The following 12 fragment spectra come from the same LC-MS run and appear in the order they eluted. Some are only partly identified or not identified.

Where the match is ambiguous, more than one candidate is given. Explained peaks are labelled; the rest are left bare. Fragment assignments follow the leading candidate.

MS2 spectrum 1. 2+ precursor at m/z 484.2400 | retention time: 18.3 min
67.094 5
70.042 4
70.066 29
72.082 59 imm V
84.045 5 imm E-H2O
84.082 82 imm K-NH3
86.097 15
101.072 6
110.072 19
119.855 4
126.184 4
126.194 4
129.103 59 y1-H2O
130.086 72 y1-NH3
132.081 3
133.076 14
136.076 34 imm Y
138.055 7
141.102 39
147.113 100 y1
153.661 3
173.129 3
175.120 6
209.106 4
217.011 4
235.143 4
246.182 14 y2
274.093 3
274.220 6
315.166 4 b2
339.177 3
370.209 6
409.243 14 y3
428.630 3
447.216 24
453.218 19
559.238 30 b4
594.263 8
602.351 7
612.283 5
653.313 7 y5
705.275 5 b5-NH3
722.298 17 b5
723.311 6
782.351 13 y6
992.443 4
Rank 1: K[Carbamidomethyl]EEDYVK, tentative; else [Carbamidomethyl]-KEEDYVK, speculative
Neutral mass: 966.465 Da

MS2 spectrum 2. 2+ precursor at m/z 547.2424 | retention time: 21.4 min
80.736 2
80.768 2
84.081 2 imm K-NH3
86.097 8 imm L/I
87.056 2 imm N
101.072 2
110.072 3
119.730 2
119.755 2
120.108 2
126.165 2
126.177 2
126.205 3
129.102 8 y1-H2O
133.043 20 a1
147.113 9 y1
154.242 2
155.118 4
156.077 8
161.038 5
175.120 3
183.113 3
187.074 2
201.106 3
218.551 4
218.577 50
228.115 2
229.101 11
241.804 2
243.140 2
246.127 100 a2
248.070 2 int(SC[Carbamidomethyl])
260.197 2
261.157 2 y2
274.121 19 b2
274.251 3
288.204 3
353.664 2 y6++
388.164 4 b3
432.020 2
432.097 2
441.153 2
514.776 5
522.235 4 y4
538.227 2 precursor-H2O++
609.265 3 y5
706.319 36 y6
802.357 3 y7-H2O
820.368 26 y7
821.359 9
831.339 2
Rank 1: C[Carbamidomethyl]INPSC[Carbamidomethyl]TNK, firm
Chemical formula: C42H72N14O16S2; Precursor mass error: +0.9 ppm; Explained intensity: 62%; Cleavages seen: 6 of 8; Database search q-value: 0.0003; Neutral mass: 1092.470 Da

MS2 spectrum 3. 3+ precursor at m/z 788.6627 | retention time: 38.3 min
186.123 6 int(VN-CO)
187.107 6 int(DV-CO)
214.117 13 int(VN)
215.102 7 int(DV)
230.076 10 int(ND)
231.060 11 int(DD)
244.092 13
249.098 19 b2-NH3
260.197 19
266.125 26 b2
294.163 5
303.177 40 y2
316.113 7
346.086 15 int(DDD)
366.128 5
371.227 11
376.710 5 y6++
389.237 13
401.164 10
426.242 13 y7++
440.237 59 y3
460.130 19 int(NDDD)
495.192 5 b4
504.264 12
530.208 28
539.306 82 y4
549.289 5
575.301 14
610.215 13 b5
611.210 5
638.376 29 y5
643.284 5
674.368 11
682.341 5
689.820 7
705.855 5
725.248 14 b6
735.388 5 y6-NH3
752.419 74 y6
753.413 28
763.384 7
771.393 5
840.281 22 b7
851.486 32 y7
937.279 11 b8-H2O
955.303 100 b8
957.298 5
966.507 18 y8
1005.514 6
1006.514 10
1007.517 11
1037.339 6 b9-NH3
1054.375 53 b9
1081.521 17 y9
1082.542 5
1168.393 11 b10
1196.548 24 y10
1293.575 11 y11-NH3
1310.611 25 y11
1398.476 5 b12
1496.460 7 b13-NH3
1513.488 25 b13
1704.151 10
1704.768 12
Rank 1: HQNDDDDDVNDDDVNVVHRQ, firm
Chemical formula: C92H138N32O42; Precursor mass error: +0.7 ppm; Explained intensity: 75%; Cleavages seen: 16 of 19; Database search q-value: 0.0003; Neutral mass: 2362.966 Da; Specificity: one end was not made by the enzyme

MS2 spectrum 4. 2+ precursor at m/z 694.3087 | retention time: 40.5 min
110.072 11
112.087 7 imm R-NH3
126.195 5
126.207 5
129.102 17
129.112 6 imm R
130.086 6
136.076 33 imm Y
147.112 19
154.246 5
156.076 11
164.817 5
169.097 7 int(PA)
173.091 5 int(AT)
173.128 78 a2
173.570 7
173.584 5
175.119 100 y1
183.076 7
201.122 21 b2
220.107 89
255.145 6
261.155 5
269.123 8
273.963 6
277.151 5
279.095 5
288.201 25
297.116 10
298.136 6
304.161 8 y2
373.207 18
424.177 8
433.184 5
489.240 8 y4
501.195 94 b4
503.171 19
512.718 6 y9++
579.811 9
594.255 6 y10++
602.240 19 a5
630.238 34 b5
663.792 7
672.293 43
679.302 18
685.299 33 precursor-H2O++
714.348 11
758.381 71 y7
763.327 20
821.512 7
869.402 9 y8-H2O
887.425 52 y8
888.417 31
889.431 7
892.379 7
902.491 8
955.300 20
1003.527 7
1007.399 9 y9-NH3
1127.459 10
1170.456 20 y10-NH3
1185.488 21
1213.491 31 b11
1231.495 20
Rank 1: SIYDEPATANER + a sodium ion in place of a proton (+21.982 Da) (site open), good
Neutral mass: 1386.603 Da

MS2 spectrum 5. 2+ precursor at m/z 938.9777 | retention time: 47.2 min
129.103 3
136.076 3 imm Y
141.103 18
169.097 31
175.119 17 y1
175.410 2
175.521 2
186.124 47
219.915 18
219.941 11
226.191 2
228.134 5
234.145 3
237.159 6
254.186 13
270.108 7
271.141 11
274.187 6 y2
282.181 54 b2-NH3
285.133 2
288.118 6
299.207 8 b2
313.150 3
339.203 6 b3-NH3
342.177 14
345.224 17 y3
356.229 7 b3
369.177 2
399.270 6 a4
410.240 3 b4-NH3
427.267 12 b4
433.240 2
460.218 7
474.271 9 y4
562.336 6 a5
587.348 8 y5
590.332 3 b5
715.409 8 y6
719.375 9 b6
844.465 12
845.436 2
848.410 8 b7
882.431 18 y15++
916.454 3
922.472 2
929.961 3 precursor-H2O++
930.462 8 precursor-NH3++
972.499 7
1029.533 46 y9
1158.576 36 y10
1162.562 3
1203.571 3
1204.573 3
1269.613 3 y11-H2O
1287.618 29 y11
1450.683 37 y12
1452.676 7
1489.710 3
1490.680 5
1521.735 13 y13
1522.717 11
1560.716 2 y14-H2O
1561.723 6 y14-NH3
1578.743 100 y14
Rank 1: LK[Carbamidomethyl]GAYEEGQEQLEAVR, fair
Neutral mass: 1875.941 Da

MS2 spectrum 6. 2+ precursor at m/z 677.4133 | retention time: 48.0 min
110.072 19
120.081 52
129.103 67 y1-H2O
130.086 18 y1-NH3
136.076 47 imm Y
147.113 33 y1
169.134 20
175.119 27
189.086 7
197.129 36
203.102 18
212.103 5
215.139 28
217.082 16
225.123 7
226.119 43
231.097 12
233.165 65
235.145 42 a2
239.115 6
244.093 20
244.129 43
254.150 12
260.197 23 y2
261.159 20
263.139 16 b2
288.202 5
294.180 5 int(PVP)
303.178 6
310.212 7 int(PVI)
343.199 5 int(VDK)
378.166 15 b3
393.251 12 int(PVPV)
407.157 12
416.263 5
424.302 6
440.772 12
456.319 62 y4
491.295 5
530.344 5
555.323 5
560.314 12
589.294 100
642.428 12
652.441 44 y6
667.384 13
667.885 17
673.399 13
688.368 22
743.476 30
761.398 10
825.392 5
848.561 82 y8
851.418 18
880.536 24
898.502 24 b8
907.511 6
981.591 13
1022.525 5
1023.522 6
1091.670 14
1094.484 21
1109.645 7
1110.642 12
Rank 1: YVDKPVPVPVIK, firm
Chemical formula: C66H108N14O16; Precursor mass error: +3.9 ppm; Explained intensity: 36%; Cleavages seen: 7 of 11; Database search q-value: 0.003; Neutral mass: 1352.812 Da; Specificity: one end was not made by the enzyme

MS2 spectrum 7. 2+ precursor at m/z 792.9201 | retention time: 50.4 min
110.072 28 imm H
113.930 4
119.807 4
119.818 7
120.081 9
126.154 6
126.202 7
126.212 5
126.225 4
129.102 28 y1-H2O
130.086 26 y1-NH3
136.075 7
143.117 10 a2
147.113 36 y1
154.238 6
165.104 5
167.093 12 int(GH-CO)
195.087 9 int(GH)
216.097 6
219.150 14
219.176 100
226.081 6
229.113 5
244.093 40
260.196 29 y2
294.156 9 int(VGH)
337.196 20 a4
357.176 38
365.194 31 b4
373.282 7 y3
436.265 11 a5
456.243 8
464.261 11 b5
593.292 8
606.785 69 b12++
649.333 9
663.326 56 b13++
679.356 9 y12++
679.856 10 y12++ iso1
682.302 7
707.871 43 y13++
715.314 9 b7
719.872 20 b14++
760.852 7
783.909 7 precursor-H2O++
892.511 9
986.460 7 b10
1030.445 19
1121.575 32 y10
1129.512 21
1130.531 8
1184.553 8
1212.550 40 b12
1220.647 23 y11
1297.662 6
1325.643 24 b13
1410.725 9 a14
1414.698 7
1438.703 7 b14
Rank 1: AVGHVNDTLGPELIK, carrying a sodium ion in place of a proton (+21.982 Da) at an undetermined site, good
Neutral mass: 1583.826 Da

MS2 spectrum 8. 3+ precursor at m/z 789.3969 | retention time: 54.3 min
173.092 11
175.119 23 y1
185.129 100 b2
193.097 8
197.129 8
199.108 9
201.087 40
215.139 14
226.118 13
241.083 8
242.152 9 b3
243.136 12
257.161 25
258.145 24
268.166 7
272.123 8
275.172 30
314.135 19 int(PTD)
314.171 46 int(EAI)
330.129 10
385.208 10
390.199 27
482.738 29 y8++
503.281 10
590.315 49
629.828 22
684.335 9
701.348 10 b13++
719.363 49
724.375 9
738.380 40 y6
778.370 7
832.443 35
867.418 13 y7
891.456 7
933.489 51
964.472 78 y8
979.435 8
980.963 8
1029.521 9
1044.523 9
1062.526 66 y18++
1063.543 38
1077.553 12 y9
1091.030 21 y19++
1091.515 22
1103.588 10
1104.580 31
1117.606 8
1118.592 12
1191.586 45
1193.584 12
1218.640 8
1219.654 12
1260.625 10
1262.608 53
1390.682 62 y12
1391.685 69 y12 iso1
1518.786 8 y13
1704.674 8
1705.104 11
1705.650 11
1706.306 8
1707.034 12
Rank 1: AIGYQENAKPTDLPESYEAIR as its M+1 isotope, good
Chemical formula: C104H161N27O36; Explained intensity: 41%; Cleavages seen: 9 of 20; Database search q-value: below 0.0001; Neutral mass: 2365.169 Da (M+1 peak)

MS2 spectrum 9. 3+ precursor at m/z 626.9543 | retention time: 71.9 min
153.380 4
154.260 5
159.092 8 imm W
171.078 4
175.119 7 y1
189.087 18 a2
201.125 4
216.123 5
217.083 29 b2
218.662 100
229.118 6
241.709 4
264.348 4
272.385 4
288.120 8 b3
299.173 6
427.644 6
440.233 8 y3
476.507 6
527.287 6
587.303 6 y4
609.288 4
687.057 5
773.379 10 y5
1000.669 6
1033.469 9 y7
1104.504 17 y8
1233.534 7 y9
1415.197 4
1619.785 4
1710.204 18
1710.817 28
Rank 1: SEAAVWEAMEWFHQR as its M+2 isotope, firm
Chemical formula: C85H117N23O24S; Explained intensity: 35%; Cleavages seen: 9 of 14; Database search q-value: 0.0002; Neutral mass: 1877.841 Da (M+2 peak)

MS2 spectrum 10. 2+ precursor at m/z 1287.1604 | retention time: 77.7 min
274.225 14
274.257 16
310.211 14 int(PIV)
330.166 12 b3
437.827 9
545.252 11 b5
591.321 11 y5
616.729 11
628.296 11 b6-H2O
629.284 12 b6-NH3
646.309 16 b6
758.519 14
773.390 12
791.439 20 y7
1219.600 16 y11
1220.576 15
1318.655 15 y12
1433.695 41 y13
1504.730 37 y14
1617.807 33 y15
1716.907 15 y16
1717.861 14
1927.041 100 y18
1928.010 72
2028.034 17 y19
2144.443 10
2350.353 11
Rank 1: TDLSQTPIVIADVNNEASLLEMAK as its M+1 isotope, good
Chemical formula: C110H186N28O40S; Explained intensity: 66%; Cleavages seen: 11 of 23; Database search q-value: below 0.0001; Neutral mass: 2572.306 Da (M+1 peak)

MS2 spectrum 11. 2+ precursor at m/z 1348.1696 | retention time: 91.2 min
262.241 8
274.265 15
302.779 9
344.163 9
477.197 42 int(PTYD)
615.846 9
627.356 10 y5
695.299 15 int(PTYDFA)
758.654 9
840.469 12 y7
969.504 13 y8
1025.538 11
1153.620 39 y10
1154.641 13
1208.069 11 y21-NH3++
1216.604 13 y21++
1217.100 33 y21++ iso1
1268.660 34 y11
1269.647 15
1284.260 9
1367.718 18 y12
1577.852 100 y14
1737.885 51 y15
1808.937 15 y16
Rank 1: VYPTYDFAC[Carbamidomethyl]PIVDAIENVTHTLR as its M+1 isotope, good
Chemical formula: C122H184N30O37S; Explained intensity: 79%; Cleavages seen: 10 of 22; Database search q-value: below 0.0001; Neutral mass: 2694.325 Da (M+1 peak)

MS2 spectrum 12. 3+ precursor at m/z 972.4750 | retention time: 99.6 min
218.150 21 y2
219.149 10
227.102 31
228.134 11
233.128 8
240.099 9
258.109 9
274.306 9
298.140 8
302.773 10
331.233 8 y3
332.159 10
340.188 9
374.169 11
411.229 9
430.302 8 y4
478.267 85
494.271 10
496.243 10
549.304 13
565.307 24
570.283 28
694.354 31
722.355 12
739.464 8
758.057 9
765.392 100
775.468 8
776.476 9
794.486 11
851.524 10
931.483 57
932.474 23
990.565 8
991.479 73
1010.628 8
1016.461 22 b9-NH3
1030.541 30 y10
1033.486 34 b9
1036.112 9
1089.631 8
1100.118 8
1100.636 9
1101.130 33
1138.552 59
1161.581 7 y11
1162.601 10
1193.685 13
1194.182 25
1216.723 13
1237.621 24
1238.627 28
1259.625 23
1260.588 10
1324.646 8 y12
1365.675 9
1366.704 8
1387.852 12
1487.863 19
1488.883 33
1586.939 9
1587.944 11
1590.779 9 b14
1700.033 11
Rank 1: LLNGEYDDIPEIAFYMVGDAEEVLAK as its M+1 isotope, good
Chemical formula: C132H200N28O44S; Explained intensity: 12%; Cleavages seen: 7 of 25; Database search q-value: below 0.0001; Neutral mass: 2914.403 Da (M+1 peak)

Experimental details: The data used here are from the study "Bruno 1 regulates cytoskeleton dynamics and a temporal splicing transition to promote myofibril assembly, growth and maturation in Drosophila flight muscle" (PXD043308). The origin of the sample is Drosophila melanogaster. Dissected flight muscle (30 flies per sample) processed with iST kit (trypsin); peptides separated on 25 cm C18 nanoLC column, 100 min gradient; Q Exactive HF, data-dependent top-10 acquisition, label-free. Protein cleavage by trypsin. The instrument was Q Exactive HF, and the fragmentation method was HCD.